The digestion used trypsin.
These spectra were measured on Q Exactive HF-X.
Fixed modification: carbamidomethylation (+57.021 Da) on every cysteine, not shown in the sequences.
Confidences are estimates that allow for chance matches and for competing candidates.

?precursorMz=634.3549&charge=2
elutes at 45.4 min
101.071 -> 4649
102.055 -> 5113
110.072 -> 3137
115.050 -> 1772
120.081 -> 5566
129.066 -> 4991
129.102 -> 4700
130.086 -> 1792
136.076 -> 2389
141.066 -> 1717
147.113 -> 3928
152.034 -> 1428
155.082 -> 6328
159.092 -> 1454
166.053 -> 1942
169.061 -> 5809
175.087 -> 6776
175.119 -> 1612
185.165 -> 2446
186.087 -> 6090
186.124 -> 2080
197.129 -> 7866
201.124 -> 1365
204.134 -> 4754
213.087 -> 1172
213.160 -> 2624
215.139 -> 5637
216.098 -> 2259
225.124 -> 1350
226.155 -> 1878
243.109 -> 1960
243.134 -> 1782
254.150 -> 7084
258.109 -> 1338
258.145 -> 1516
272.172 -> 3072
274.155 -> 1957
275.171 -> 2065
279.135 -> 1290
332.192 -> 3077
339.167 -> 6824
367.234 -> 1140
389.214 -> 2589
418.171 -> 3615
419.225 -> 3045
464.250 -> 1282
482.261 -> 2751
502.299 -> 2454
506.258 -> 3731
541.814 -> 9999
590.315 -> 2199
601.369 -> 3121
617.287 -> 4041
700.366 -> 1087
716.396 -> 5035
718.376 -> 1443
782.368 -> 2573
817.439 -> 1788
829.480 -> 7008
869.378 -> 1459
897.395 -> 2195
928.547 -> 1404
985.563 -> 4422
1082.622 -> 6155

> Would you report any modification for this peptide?
No, none.

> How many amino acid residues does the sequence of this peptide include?
Peptide length = 12 residues.

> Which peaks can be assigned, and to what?
y1 +K	147.11
y2 +Q	275.17
y3 +N	389.21
y4 +L	502.30
y5 +V	601.37
y6 +D	716.40
y7 +L	829.48
y8 +V	928.55
y9 +G	985.56
y10 +P	1082.62
y10++	541.81
b2 +GQ	186.09
y1-H2O	129.10
y1-NH3	130.09
y2-NH3	258.15
b2-NH3	169.06
internal PGV	254.15
internal PGVL	367.23
internal PGVLD	482.26
immonium Q	101.07

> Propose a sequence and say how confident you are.
GQPGVLDVLNQK [secure]